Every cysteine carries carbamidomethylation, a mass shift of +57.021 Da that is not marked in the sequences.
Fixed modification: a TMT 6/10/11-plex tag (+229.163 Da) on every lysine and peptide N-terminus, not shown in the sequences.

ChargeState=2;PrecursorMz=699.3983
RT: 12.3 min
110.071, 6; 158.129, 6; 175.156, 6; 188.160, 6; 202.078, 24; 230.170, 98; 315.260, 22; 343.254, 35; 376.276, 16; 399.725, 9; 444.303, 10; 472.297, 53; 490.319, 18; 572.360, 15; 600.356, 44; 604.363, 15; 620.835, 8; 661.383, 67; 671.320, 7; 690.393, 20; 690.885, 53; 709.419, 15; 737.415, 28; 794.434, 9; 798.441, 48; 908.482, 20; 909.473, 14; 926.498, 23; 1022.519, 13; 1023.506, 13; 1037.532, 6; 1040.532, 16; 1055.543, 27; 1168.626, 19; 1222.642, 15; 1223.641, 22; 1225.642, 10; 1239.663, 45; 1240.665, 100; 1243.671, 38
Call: LEQHGNNK
Probability: 99%
PTMs: only the fixed ones
Formula: C54[13C]8H102N16[15N]2O18
Calculated mass: 1396.7829 Da
Mass error: -0.6 ppm
Matched intensity: 67%
Observed mass: 1396.782 Da
Fragment matches:
110.071 imm. H
230.170 intact tag
315.260 a1
343.254 b1
376.276 y1
399.725 y5++
444.303 a2
472.297 b2
490.319 y2
572.360 a3
600.356 b3
604.363 y3
661.383 y4
690.393 precursor-H2O++
690.885 precursor-NH3++
709.419 a4
737.415 b4
794.434 b5
798.441 y5
908.482 b6
909.473 y6-NH3
926.498 y6
1022.519 b7
1037.532 y7-H2O
1055.543 y7

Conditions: The sample under study is from Chryseobacterium sp. P567. Recorded for this sample: strain: WX1; material: cells; time: 24 h; medium: doxycycline degradation medium. Protein digestion was performed with trypsin. Mass spectrometer: Orbitrap Exploris 480. Fragmentation method: HCD.